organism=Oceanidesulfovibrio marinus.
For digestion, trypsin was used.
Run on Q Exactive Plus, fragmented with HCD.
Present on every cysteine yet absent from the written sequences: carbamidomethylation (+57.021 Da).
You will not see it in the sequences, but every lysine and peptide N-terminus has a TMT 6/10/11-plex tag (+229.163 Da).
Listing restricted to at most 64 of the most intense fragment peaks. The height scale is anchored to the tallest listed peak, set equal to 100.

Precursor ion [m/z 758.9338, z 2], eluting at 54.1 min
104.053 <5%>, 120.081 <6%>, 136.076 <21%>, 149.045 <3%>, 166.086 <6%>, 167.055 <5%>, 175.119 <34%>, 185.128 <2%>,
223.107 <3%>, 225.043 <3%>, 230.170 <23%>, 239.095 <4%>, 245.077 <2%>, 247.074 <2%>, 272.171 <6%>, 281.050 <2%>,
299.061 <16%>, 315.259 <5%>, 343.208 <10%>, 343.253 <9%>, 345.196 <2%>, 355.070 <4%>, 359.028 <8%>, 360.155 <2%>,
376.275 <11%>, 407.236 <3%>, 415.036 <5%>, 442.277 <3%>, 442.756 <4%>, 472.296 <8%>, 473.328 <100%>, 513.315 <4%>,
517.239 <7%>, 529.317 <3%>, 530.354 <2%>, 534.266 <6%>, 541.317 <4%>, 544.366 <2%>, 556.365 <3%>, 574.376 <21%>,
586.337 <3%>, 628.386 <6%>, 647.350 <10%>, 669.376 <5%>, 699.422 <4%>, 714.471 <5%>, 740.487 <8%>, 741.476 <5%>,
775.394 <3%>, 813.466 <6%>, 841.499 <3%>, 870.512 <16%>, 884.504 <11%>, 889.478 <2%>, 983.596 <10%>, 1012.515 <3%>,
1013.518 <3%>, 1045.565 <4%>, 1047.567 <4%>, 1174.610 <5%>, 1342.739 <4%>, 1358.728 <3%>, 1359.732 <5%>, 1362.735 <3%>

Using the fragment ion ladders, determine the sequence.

The precursor's neutral mass is 1515.853 Da, given m/z 758.9338 and charge 2+.

Reading the y ions from the C-terminus, with water plus a proton (19.018) as the start:
y1 175.119: +156.101 = R
y ion 534.266: +359.147 = residues not identified by this step
y ion 647.350: +113.084 = L/I
y ion 889.478: +242.128 = a gap, perhaps E + L/I
y ion 1045.565: +156.087 = a gap, perhaps R, or G + V
y ion 1174.610: +129.045 = E
The last y ion falls 342.25 short of MH+, which corresponds to L/I with the terminal +229.16

b ladder from the N-terminus, baseline proton = 1.007:
b1 343.253: +342.246 = L/I with the terminal +229.16
b2 472.296: +129.043 = E
b3 529.317: +57.021 = G
b4 628.386: +99.069 = V
b5 741.476: +113.090 = L/I
b6 870.512: +129.036 = E
b7 983.596: +113.084 = L/I
b ion 1342.739: +359.143 = residues not identified by this step
Gap between the last b ion and the whole peptide (MH+, less water): 156.11 = R

Combined: LEGVLEL<gap 359.143>R. These steps give only the mass of each gap. Each L may be isoleucine.

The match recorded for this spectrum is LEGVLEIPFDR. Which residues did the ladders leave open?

359.143 = PFD (calculated 359.148)
The whole peptide comes to 1515.850 Da, against 1515.853 measured.

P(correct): 99%
Fragment annotation: y1+ at 175.12 | y4+ at 534.27 | y5+ at 647.35 | y7+ at 889.48 | y9+ at 1045.57 | y10+ at 1174.61 | b1+ at 343.25 | b2+ at 472.30 | b3+ at 529.32 | b4+ at 628.39 | b5+ at 741.48 | b6+ at 870.51 | b7+ at 983.60 | b10+ at 1342.74 | y4-NH3+ at 517.24 | a1+ at 315.26 | PFD internal at 360.16 | imm. F at 120.08 | whole tag at 230.17
Further peaks fit a co-eluting peptide: DPVQVDEVMEQM(ox)LAVAPR/3 at m/z 758.06, with y2+ at 272.17 | y3+ at 343.21 | y4+ at 442.28 | y5+ at 513.32 | b3+ at 541.32 | b4+ at 669.38 | b7+ at 1012.52